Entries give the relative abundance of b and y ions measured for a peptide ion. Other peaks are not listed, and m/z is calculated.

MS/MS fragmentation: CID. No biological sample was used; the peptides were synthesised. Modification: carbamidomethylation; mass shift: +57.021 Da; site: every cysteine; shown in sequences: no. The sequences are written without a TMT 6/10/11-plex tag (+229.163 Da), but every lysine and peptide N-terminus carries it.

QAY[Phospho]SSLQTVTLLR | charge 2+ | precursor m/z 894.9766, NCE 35
288.203 = 20 [y2]
358.229 = 70 [b1]
401.287 = 30 [y3]
429.266 = 40 [b2]
472.300 = 20 [y8^2+]
502.335 = 80 [y4]
601.403 = 80 [y5]
672.296 = 40 [b3]
680.847 = 20 [y11^2+]
702.451 = 100 [y6]
716.366 = 40 [y12^2+]
759.328 = 30 [b4]
830.509 = 220 [y7]
846.360 = 999 [b5]
943.594 = 50 [y8]
959.444 = 40 [b6]
1030.625 = 50 [y9]
1087.502 = 100 [b7]
1117.658 = 70 [y10]
1188.550 = 20 [b8]
1287.618 = 30 [b9]
1360.687 = 30 [y11]
1388.666 = 10 [b10]
1431.724 = 120 [y12]
1501.750 = 10 [b11]
1614.834 = 70 [b12]

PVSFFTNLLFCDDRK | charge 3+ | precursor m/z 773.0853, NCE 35
266.692 = 862 [y2^2+]
324.206 = 607 [y3^2+]
376.276 = 313 [y1]
381.719 = 39 [y4^2+]
426.291 = 255 [b2]
461.734 = 78 [y5^2+]
513.323 = 215 [b3]
532.377 = 274 [y2]
535.269 = 118 [y6^2+]
591.811 = 98 [y7^2+]
647.404 = 215 [y3]
648.353 = 255 [y8^2+]
660.392 = 313 [b4]
705.374 = 157 [y9^2+]
755.898 = 274 [y10^2+]
762.431 = 118 [y4]
807.460 = 274 [b5]
829.432 = 333 [y11^2+]
902.966 = 411 [y12^2+]
908.508 = 176 [b6]
922.461 = 235 [y5]
946.482 = 999 [y13^2+]
971.490 = 176 [b14^2+]
996.017 = 118 [y14^2+]
1022.551 = 353 [b7]
1069.530 = 313 [y6]
1135.635 = 157 [b8]
1182.614 = 118 [y7]
1248.719 = 137 [b9]
1295.698 = 20 [y8]
1395.787 = 59 [b10]
1409.741 = 20 [y9]
1510.789 = 39 [y10]
1555.818 = 20 [b11]
1657.857 = 20 [y11]
1670.845 = 196 [b12]
1785.872 = 255 [b13]

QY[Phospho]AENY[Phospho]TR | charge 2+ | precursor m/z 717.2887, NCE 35
276.167 = 160 [y2]
317.123 = 20 [y4^2+]
358.229 = 430 [b1]
519.196 = 330 [y3]
538.678 = 20 [y7^2+]
601.258 = 559 [b2]
633.239 = 939 [y4]
672.296 = 539 [b3]
762.282 = 60 [y5]
801.338 = 999 [b4]
833.319 = 559 [y6]
915.381 = 440 [b5]
1076.349 = 390 [y7]
1158.411 = 360 [b6]
1259.458 = 170 [b7]

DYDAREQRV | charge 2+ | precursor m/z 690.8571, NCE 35
344.198 = 10 [y5^2+]
345.197 = 160 [b1]
379.717 = 210 [y6^2+]
402.246 = 290 [y3]
508.260 = 20 [b2]
518.762 = 599 [y8^2+]
531.289 = 40 [y4]
554.267 = 30 [b7^2+]
623.287 = 999 [b3]
632.318 = 759 [b8^2+]
758.427 = 490 [y6]
850.426 = 40 [b5]
873.454 = 20 [y7]
979.468 = 310 [b6]
1036.517 = 110 [y8]
1107.527 = 20 [b7]

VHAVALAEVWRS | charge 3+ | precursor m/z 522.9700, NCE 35
233.652 = 53 [b2^2+]
262.151 = 79 [y2]
269.171 = 105 [b3^2+]
318.705 = 289 [b4^2+]
329.239 = 26 [b1]
354.224 = 999 [b5^2+]
410.766 = 736 [b6^2+]
430.735 = 53 [y7^2+]
446.284 = 605 [b7^2+]
448.230 = 342 [y3]
466.298 = 105 [b2]
510.806 = 710 [b8^2+]
537.335 = 79 [b3]
547.299 = 237 [y4]
560.340 = 421 [b9^2+]
636.403 = 79 [b4]
653.379 = 131 [b10^2+]
676.341 = 421 [y5]
707.440 = 105 [b5]
731.430 = 131 [b11^2+]
747.378 = 395 [y6]
820.524 = 26 [b6]
860.462 = 105 [y7]
931.500 = 105 [y8]

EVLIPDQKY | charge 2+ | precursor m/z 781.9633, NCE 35
359.213 = 150 [b1]
458.281 = 220 [b2]
539.339 = 40 [y2]
571.365 = 599 [b3]
667.398 = 529 [y3]
684.449 = 789 [b4]
691.426 = 210 [b8^2+]
879.477 = 999 [y5]
896.529 = 330 [b6]
992.561 = 170 [y6]
1024.588 = 20 [b7]
1105.646 = 130 [y7]
1204.714 = 80 [y8]